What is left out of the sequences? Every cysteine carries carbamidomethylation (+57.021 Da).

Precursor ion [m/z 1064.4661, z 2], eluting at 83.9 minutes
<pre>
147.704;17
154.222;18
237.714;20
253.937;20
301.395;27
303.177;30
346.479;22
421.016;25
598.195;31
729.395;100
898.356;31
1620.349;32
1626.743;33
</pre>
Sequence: GYTDDTGSQM[Oxidation]VNNPLSEQR
Confidence in the match: 60%
Explained peaks: y(2) 303.177, y(6) 729.395

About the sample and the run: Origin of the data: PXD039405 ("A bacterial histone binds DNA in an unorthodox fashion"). Conditions of this sample: organism: Bdellovibrio bacteriovorus; material: cells; extract: whole cell extract; method: Q Exactive, HCD, 120 min gradient. Peptides were generated by digestion with trypsin. The spectra were recorded with HCD fragmentation.